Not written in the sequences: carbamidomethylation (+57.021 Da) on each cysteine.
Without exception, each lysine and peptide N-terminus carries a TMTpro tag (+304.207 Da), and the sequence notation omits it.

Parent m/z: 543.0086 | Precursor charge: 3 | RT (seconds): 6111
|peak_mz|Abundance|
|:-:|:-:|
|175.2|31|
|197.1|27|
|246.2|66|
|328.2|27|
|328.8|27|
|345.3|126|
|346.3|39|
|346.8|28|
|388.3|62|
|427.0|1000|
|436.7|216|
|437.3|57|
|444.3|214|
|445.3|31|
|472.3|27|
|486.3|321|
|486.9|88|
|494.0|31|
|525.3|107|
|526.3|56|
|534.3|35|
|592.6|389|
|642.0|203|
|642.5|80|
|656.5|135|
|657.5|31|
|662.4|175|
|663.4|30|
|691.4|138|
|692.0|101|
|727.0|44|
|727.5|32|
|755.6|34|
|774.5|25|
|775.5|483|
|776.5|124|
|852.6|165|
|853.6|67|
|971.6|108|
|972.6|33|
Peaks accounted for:
mz,ion
175.2,y1
246.2,y2
345.3,y3
444.3,y4
656.5,y6
328.8,y6^2
755.6,y7
852.6,y8
427.0,y8^2
662.4,b3
775.5,b4
436.7,b5^2
971.6,b6
486.3,b6^2
592.6,b8^2
642.0,b9^2
691.4,b10^2
727.0,b11^2
328.2,y3-17
525.3,y5-18
445.3,y4 iso1
657.5,y6 iso1
663.4,b3 iso1
776.5,b4 iso1
853.6,y8 iso1
972.6,b6 iso1
Possible sequences: {"LDELPVLVVVAR": "firm, 99%"}
PTMs: only the fixed ones
Chemical formula: C69[13C]7H132N16[15N]2O20
Monoisotopic mass: 1626.0041 Da
Error: -0.1 ppm
Intensity explained: 86%
Cleavages seen: 8 of 11
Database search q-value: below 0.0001
Protein match: Cys-tRNA(Pro) deacylase YbaK (KY5_7030, A0A291QKF2)
Organism: Streptomyces formicae
Observed mass: 1626.004 Da
Residues the ladder does not order: L1-E3, L7-V8

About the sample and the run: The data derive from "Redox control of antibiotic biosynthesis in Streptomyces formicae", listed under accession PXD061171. Sample: Streptomyces formicae. Recorded for this sample: material: whole-cell biomass; medium: SFM agar; time: 5 days growth. Cleaved with trypsin. Tandem mass spectra were obtained on Orbitrap Eclipse by means of CID fragmentation. Low-resolution MS/MS; allow 0.5 m/z on fragment masses.